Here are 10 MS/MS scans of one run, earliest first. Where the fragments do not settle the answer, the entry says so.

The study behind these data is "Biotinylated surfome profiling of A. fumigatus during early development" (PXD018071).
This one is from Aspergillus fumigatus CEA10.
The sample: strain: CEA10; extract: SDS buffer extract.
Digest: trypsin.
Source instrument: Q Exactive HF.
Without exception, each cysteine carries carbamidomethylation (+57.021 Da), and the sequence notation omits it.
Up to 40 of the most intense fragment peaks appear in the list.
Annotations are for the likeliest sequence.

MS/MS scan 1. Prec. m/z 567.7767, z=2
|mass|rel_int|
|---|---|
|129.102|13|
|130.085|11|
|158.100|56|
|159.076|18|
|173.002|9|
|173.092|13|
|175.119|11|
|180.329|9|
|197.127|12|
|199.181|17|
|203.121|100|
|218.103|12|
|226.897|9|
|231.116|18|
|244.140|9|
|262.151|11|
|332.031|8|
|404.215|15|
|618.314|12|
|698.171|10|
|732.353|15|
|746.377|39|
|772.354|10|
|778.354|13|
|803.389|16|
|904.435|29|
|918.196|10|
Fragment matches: 404.215 is y4 | 732.353 is y7 | 803.389 is y8 | 904.435 is y9 | 231.116 is b2 | 129.102 is y1-18 | 130.085 is y1-17 | 203.121 is a2 | 173.092 is int(TA)
Rank 1: MVTAEQADAAK
Probability correct: 90%
Neutral mass: 1133.539 Da

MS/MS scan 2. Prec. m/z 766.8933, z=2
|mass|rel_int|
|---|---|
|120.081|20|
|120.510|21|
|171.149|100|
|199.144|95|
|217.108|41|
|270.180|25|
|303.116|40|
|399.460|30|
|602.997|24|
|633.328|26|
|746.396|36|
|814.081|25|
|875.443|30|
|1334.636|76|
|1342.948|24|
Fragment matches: 633.328 is y5 | 746.396 is y6 | 875.443 is y7 | 1334.636 is y12 | 199.144 is b2 | 270.180 is b3 | 171.149 is a2
Rank 1: VVASSDVELTVEER
Probability correct: 90%
Neutral mass: 1531.772 Da

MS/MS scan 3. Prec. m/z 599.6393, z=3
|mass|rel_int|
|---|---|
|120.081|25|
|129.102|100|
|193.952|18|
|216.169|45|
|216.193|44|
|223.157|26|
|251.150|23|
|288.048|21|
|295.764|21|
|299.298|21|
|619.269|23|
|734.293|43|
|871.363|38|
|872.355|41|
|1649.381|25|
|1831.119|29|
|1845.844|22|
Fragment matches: 619.269 is y5 | 734.293 is y6 | 871.363 is y7
Rank 1: KEVITELIHDEGEER
Probability correct: 60%
Neutral mass: 1795.896 Da

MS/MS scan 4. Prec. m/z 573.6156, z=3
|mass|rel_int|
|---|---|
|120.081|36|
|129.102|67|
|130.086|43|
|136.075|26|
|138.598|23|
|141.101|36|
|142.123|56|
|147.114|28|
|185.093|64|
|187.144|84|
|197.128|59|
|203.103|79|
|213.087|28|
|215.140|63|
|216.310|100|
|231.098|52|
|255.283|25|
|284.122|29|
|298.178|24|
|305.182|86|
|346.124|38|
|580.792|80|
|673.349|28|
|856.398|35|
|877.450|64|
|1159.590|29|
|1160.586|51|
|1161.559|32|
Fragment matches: 147.114 is y1 | 305.182 is y3 | 673.349 is y6 | 877.450 is y8 | 1159.590 is y11 | 215.140 is b2 | 129.102 is y1-18 | 130.086 is y1-17 | 197.128 is b2-18 | 298.178 is b3-18 | 187.144 is a2 | 284.122 is int(DPA) | 346.124 is int(TED) | 120.081 is imm(F)
Rank 1: ITTEDPANGFRPDTGK
Probability correct: 90%
Neutral mass: 1717.825 Da

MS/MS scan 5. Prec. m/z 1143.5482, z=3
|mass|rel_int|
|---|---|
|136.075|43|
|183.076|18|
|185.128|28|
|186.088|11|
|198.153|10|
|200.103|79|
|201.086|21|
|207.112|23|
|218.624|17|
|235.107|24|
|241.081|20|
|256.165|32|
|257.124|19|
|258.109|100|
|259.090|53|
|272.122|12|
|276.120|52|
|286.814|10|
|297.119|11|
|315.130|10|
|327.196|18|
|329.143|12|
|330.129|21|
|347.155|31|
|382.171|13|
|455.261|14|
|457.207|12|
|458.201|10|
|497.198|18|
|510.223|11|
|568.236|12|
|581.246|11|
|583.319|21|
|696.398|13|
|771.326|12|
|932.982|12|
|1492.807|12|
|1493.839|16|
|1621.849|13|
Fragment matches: 276.120 is y2 | 347.155 is y3 | 510.223 is y4 | 581.246 is y5 | 185.128 is b2 | 256.165 is b3 | 455.261 is b5 | 583.319 is b6 | 696.398 is b7 | 1492.807 is b14 | 1621.849 is b15 | 258.109 is y2-18 | 259.090 is y2-17 | 329.143 is y3-18 | 330.129 is y3-17 | 183.076 is int(AE-18) | 186.088 is int(GQ) | 200.103 is int(AQ) | 201.086 is int(AE) | 207.112 is int(AY-28) | 235.107 is int(AY) | 257.124 is int(QQ) | 272.122 is int(AAE) | 297.119 is int(EGQ-18) | 315.130 is int(EGQ) | 136.075 is imm(Y)
Rank 1: ALAAQQLAEQQRLAEQQAAEGQEGAGAEAYAQE
Probability correct: 90%
Neutral mass: 3427.623 Da

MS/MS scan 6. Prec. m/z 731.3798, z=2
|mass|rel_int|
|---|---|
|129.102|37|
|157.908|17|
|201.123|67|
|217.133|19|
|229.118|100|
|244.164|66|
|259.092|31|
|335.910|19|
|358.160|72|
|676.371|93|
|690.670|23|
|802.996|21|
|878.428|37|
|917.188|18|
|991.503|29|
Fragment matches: 676.371 is y6 | 878.428 is y8 | 991.503 is y9 | 229.118 is b2 | 358.160 is b3 | 129.102 is y1-18 | 201.123 is a2 | 259.092 is int(EE)
Rank 1: VEEIISDPTMSLK
Probability correct: 90%
Neutral mass: 1460.745 Da

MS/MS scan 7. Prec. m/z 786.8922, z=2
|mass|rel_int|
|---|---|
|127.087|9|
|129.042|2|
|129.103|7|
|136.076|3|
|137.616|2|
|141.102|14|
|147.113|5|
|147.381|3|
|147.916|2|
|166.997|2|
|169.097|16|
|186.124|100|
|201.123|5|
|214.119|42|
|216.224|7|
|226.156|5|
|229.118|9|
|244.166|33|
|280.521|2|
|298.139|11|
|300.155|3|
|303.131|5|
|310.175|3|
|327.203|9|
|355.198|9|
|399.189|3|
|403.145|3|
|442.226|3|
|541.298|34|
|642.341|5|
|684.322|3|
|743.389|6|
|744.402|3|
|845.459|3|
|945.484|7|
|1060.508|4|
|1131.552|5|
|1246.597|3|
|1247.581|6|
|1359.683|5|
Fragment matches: 147.113 is y1 | 244.166 is y2 | 541.298 is y5 | 642.341 is y6 | 743.389 is y7 | 945.484 is y9 | 1060.508 is y10 | 1131.552 is y11 | 1246.597 is y12 | 1359.683 is y13 | 214.119 is b2 | 327.203 is b3 | 442.226 is b4 | 129.103 is y1-18 | 226.156 is y2-18 | 355.198 is y3-18 | 310.175 is b3-17 | 186.124 is a2 | 141.102 is int(PA-28) | 169.097 is int(PA) | 201.123 is int(LD-28) | 229.118 is int(LD) | 298.139 is int(PAE) | 300.155 is int(LDA) | 399.189 is int(TPAE) | 403.145 is int(DADT)
Rank 1: NVLDADTTTTPAEPK
Probability correct: 99%
Neutral mass: 1571.770 Da

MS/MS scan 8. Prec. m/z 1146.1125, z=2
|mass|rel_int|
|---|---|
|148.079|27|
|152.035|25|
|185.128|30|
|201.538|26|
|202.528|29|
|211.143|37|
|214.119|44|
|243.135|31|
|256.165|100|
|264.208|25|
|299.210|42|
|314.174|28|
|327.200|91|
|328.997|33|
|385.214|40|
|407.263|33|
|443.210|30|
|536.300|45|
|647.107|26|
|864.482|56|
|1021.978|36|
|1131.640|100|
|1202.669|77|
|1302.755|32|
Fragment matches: 407.263 is y3 | 536.300 is y4 | 864.482 is y7 | 1131.640 is y10 | 1202.669 is y11 | 185.128 is b2 | 256.165 is b3 | 327.200 is b4 | 211.143 is int(PI) | 214.119 is int(AAA) | 243.135 is int(LE) | 443.210 is int(ALEE)
Rank 1: LAAALEEYEVAGPITNIEFIK
Probability correct: 90%
Neutral mass: 2290.210 Da

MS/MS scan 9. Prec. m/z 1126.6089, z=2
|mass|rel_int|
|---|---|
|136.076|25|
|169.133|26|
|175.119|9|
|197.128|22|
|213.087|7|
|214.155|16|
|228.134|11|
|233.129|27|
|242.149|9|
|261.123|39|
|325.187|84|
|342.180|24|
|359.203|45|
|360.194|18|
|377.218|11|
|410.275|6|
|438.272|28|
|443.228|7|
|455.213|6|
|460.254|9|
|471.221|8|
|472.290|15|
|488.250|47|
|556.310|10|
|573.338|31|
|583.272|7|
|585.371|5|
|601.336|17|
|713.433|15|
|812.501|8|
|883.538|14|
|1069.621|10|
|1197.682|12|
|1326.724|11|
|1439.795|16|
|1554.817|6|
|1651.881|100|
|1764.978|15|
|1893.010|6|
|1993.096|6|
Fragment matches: 175.119 is y1 | 359.203 is y3 | 472.290 is y4 | 585.371 is y5 | 713.433 is y6 | 812.501 is y7 | 883.538 is y8 | 1069.621 is y9 | 1197.682 is y10 | 1326.724 is y11 | 1439.795 is y12 | 1554.817 is y13 | 1651.881 is y14 | 1764.978 is y15 | 1893.010 is y16 | 261.123 is b2 | 360.194 is b3 | 488.250 is b4 | 601.336 is b5 | 342.180 is b3-18 | 471.221 is b4-17 | 233.129 is a2 | 460.254 is a4 | 573.338 is a5 | 169.133 is int(PV-28) | 197.128 is int(PV) | 213.087 is int(PD) | 214.155 is int(QL-28) | 228.134 is int(VQ) | 242.149 is int(QL) | 325.187 is int(PVQ) | 438.272 is int(PVQL) | 455.213 is int(PDIE) | 583.272 is int(PDIEQ) | 136.076 is imm(Y)
Rank 1: YPVQLPDIEQWAVQLLPSR
Probability correct: 99%
Neutral mass: 2251.203 Da

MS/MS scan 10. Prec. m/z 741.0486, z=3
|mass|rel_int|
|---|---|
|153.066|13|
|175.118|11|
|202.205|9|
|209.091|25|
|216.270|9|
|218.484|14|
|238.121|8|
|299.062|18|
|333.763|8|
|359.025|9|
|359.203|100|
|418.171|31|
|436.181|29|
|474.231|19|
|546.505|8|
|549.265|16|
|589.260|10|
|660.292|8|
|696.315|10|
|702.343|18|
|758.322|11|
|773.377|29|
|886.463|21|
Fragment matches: 175.118 is y1 | 359.203 is y3 | 474.231 is y4 | 589.260 is y5 | 702.343 is y6 | 773.377 is y7 | 886.463 is y8 | 209.091 is b2 | 696.315 is b7 | 436.181 is b5-18 | 549.265 is b6-18 | 238.121 is a3
Rank 1: [-17.0265]-QPGSTLEAGDILGILALDDPSR
Probability correct: 90%
Neutral mass: 2220.124 Da